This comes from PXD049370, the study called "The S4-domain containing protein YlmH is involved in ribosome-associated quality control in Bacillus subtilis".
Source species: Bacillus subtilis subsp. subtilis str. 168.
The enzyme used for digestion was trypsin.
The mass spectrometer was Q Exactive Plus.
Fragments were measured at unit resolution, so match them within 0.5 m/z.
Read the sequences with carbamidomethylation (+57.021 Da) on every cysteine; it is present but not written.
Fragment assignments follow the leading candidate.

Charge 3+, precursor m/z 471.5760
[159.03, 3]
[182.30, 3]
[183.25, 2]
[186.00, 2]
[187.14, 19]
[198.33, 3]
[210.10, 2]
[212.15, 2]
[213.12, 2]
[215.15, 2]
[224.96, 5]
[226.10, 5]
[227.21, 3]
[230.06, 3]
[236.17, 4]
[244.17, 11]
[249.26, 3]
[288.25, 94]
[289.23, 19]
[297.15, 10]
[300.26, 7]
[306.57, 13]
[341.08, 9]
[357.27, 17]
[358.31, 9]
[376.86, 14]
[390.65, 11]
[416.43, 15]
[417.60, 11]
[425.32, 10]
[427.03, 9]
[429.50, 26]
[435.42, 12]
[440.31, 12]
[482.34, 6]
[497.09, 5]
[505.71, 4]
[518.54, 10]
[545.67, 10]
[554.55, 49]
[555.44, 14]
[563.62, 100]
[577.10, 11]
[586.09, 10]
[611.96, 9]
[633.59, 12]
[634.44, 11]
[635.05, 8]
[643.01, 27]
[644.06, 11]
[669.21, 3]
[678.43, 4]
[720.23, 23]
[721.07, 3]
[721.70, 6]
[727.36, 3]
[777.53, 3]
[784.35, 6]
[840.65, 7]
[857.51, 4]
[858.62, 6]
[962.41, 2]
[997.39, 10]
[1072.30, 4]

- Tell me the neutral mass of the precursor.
  Multiplying (m/z − 1.00728) by 3 gives a neutral mass of 1411.706 Da.

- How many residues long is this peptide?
  A total of 12 residues.

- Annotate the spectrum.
  - 288.25: y(2) +LR
- 518.54: y(4) +DD
- 633.59: y(5) +D
- 720.23: y(6) +S
- 857.51: y(7) +H
- 429.50: y(7)++
- 586.09: y(10)++ +VTI
- 643.01: y(11)++ +N
- 563.62: b(10)++
- 577.10: y(10)-H2O++
- 425.32: b(4)-H2O
- 554.55: b(10)-H2O++
- 215.15: a(2)
- 721.07: y(6) iso1

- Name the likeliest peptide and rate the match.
  1. KNVTIHSDDDLR | firm

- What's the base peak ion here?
  m/z: 563.62 | Ion: b(10)++ | Description: the first 10 residues (KNVTIHSDDD), charge 2+

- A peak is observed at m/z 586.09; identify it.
  For m/z 586.09, the assignment is y(10)++: the last 10 residues (VTIHSDDDLR), charge 2+.